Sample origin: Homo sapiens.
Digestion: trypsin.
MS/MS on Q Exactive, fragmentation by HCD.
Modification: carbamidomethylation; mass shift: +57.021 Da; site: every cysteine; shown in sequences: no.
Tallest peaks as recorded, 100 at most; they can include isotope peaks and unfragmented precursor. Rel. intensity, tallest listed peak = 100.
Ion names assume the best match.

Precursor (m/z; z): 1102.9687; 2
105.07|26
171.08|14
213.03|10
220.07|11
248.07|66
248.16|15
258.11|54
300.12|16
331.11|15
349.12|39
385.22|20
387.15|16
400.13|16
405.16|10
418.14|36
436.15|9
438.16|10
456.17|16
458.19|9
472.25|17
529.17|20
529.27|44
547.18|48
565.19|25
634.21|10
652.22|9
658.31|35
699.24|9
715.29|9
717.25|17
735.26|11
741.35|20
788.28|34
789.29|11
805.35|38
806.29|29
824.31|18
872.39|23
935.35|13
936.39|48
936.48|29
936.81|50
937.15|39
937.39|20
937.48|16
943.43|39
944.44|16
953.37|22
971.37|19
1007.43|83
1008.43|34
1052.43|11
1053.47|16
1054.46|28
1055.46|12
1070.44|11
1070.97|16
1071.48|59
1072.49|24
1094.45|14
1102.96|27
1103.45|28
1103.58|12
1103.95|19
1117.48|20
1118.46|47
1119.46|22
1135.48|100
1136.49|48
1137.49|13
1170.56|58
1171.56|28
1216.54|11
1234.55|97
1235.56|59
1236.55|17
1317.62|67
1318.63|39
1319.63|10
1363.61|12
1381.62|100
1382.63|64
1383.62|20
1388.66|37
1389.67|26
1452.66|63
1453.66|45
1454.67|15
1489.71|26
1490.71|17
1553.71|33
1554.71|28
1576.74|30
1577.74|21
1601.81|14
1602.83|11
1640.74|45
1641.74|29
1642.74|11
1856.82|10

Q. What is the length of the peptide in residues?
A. It contains 20 residues.

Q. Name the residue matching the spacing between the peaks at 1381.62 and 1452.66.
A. The step is 71.04; alanine (A) has residue mass 71.04 and matches it.

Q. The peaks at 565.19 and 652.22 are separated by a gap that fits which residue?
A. The separation is 87.03, consistent with serine (S) at residue mass 87.03.

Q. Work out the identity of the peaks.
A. 248.16 is y2 +TK, 385.22 is y3 +H, 472.25 is y4 +S, 529.27 is y5 +G, 658.31 is y6 +E, 805.35 is y7 +M(+15.99), 936.39 is y8 +M, 1007.43 is y9 +A, 1135.48 is y10 +Q, 1234.55 is y11 +V, 1381.62 is y12 +F, 1452.66 is y13 +A, 1553.71 is y14 +T, 1640.74 is y15 +S, 1856.82 is y17 +SE, 248.07 is b2 +SC, 349.12 is b3 +T, 436.15 is b4 +S, 565.19 is b5 +E, 652.22 is b6 +S, 824.31 is b8 +TA, 971.37 is b9 +F, 1070.44 is b10 +V, 741.35 is y7-64, 872.39 is y8-64, 943.43 is y9-64, 1071.48 is y10-64, 1117.48 is y10-18, 1118.46 is y10-17, 1170.56 is y11-64, 1216.54 is y11-18, 1317.62 is y12-64, 1363.61 is y12-18, 1388.66 is y13-64, 1489.71 is y14-64, 1576.74 is y15-64, 331.11 is b3-18, 418.14 is b4-18, 547.18 is b5-18, 634.21 is b6-18, 735.26 is b7-18, 953.37 is b9-18, 1052.43 is b10-18, 220.07 is a2, 1070.97 is precursor-64^2, 1094.45 is precursor-17^2, 405.16 is internal-TSES, 944.44 is y9-64 M+1, 1008.43 is y9 M+1, 1072.49 is y10-64 M+1, 1119.46 is y10-17 M+1, 1136.49 is y10 M+1, 1137.49 is y10 M+2, 1171.56 is y11-64 M+1, 1235.56 is y11 M+1, 1236.55 is y11 M+2, 1318.63 is y12-64 M+1, 1319.63 is y12-64 M+2, 1382.63 is y12 M+1, 1383.62 is y12 M+2, 1389.67 is y13-64 M+1, 1453.66 is y13 M+1, 1454.67 is y13 M+2, 1490.71 is y14-64 M+1, 1554.71 is y14 M+1, 1577.74 is y15-64 M+1, 1641.74 is y15 M+1, 1642.74 is y15 M+2

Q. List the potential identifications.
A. SCTSESTAFVQAMM(+15.99)EGSHTK, high, 98%

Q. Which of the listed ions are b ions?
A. b2, b3, b4, b5, b6, b8, b9 and b10.

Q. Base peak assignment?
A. The peak at m/z 1381.62 belongs to y12, i.e. the last 12 residues (FVQAMMEGSHTK), charge 1+.